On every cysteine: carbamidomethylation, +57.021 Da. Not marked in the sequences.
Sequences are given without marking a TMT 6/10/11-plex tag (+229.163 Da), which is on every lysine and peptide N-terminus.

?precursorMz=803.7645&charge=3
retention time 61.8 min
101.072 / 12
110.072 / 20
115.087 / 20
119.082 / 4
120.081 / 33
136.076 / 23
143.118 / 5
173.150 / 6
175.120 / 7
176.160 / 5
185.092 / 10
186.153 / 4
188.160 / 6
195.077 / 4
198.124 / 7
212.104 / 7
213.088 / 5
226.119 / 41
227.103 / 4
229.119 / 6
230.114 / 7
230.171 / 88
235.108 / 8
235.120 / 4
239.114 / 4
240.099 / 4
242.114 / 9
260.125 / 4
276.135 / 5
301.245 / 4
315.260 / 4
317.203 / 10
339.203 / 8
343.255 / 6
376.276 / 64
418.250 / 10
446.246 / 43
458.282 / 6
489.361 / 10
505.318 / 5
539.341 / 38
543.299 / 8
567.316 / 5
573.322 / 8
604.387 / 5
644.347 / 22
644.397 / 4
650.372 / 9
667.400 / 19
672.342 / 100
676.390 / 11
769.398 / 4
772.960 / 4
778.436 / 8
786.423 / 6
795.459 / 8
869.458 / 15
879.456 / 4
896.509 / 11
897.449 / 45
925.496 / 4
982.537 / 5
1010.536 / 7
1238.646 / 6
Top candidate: SEPEPQILDFQTQQYK [99%]
PTMs: only the fixed ones
Calculated mass: 2408.2629 Da
Intensity explained: 76%
Bonds covered: 13 of 15
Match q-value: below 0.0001
Measured neutral mass: 2408.272 Da
Order taken from the database: L8-D9, F10-Q11
Peak identities:
- 101.072: imm(Q)
- 120.081: imm(F)
- 136.076: imm(Y)
- 198.124: int. PQ-CO
- 212.104: int. QT-H2O
- 226.119: int. PQ
- 227.103: int. EP
- 229.119: int. LD
- 230.114: int. QT
- 230.171: whole tag
- 276.135: int. FQ
- 317.203: b1
- 339.203: int. PQI
- 376.276: y1
- 418.250: a2
- 446.246: b2
- 539.341: y2
- 543.299: b3
- 567.316: int. PQILD
- 644.347: a4
- 650.372: y3-NH3
- 667.400: y3
- 672.342: b4
- 769.398: b5
- 778.436: y4-NH3
- 795.459: y4
- 869.458: a6
- 896.509: y5
- 897.449: b6
- 982.537: a7
- 1010.536: b7
- 1238.646: b9

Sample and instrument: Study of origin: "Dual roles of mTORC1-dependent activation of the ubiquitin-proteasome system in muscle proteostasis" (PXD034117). Sample organism: Mus musculus. The proteins were cleaved with trypsin. Instrument for these spectra: Q Exactive HF.